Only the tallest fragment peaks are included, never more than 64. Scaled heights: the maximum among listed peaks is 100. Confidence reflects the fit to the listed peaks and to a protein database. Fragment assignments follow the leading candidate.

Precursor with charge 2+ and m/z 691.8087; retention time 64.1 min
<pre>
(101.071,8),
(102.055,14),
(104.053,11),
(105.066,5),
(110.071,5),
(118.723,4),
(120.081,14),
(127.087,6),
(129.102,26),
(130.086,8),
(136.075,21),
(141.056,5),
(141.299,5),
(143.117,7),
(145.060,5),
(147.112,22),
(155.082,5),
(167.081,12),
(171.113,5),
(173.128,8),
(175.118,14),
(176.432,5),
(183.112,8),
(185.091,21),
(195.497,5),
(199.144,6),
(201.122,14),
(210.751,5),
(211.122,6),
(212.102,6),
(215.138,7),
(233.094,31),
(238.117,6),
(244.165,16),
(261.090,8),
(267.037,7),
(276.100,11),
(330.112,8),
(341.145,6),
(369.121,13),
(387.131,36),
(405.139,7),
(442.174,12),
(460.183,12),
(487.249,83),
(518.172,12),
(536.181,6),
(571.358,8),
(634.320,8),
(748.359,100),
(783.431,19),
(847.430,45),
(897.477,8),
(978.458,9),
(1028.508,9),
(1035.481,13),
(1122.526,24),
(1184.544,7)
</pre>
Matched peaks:
m/z 147.11: y1
m/z 487.25: y5
m/z 634.32: y6
m/z 748.36: y8
m/z 847.43: y9
m/z 978.46: y10
m/z 1035.48: y11
m/z 1122.53: y12
m/z 261.09: b2
m/z 405.14: b4
m/z 536.18: b5
m/z 129.10: y1-18
m/z 130.09: y1-17
m/z 330.11: b3-18
m/z 387.13: b4-18
m/z 518.17: b5-18
m/z 102.06: a1
m/z 233.09: a2
m/z 127.09: int PG-28
m/z 145.06: int SG
m/z 155.08: int PG
m/z 212.10: int PGG
m/z 276.10: int MSG
m/z 341.15: int PGGE
m/z 104.05: imm(M)
m/z 120.08: imm(F)
Possible sequences:
  EMSGMVGGFPGGEK | confident
Calculated mass: 1381.6006 Da; Precursor error: +1.6 ppm; Measured neutral mass: 1381.603 Da; Residues the ladder does not order: E1-M2, P10-E13

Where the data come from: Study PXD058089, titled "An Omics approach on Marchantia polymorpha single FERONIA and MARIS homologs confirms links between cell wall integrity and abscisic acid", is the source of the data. The sample originates from Marchantia polymorpha. Conditions of this sample: run type: fraction series; material: thallus with rhizoids; pooled conditions: Tak-1, Tak-2, Mpfer-1, Mpmri-1; extract: strong cation exchange fractionation; fraction: SCX fraction 6. Peptides were generated by digestion with trypsin. Instrument: Q Exactive Plus (fragmentation by HCD).